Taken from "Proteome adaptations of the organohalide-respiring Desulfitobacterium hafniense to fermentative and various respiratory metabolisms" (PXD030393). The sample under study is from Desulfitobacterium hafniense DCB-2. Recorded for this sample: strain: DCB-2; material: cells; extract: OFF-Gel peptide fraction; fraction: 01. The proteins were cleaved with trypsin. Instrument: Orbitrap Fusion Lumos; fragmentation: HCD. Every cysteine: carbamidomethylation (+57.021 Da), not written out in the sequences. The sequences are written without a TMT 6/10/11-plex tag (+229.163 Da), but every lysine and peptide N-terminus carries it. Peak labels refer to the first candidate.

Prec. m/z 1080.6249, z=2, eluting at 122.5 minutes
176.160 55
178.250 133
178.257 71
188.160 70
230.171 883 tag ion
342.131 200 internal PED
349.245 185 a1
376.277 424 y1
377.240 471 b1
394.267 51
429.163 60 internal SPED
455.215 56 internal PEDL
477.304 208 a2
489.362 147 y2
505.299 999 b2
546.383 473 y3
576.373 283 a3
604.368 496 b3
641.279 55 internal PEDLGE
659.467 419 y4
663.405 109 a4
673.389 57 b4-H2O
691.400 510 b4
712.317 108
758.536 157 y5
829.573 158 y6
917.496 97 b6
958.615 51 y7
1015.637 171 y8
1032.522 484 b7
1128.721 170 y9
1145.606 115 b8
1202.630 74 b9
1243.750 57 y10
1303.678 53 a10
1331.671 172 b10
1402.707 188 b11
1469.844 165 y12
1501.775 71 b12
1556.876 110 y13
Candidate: FQVSPEDLGEAVLGLK
ID confidence: very high
Lower-ranked matches: none close
PTMs: only the fixed ones
Formula: C93[13C]8H164N20[15N]2O29
Precursor error: +5.0 ppm
Share of listed intensity explained: 94%
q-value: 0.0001
Source protein: Shikimate dehydrogenase (NADP(+)) (aroE, B8FQ94)
Protein positions: 59-74
Protein's organism: Desulfitobacterium hafniense
Precursor neutral mass: 2159.235 Da